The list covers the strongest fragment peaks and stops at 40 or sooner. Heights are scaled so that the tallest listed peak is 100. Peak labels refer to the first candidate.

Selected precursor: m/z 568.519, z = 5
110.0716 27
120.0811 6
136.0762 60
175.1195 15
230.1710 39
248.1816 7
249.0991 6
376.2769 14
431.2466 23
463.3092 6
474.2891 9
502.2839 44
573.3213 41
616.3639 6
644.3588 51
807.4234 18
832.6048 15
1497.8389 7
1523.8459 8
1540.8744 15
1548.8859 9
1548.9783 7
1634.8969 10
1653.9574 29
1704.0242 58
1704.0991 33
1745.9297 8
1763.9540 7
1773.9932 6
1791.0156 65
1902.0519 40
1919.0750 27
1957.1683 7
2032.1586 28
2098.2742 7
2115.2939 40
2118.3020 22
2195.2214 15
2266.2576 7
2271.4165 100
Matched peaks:
- y1 +K(tmt), 376.2769
- y3 +K(tmt)V, 832.6048
- y8, 1540.8744
- y9 +L, 1653.9574
- y10 +H, 1791.0156
- y11 +Q, 1919.0750
- y12 +L, 2032.1586
- y13 +Y, 2195.2214
- y14 +A, 2266.2576
- b2 +(tmt)-SN, 431.2466
- b3 +A, 502.2839
- b4 +A, 573.3213
- b5 +A, 644.3588
- b6 +Y, 807.4234
- y8-NH3, 1523.8459
- y10-NH3, 1773.9932
- y11-NH3, 1902.0519
- a3, 474.2891
- a5, 616.3639
- imm(H), 110.0716
- imm(Y), 136.0762
- intact tag, 230.1710
Suggested sequence: (tmt)-SNAAAYLQHLC(cam)YRNDK(tmt)VK(tmt) (0.99)
Intensity explained: 62%
Bond coverage: 11 of 17
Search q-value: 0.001
From protein: Catenin delta-1 (CTNND1, O60716)
Organism: Homo sapiens
Precursor neutral mass: 2837.559 Da

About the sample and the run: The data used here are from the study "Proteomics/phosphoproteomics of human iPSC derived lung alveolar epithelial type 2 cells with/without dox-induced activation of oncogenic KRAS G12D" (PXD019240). The sample was taken from Homo sapiens. Recorded for this sample: strain: iPSC line with NKX2-1 GFP and SFTPC tdTomato reporters; material: iPSC-derived alveolar epithelial type 2 cells; genotype: doxycycline-inducible KRAS G12D in AAVS1; extract: whole proteome; tmt mix: doxycycline vs vehicle. Proteins were digested with trypsin. The peptides were measured on Q Exactive HF-X. The software merged each recognised isotope cluster into one peak at charge 1.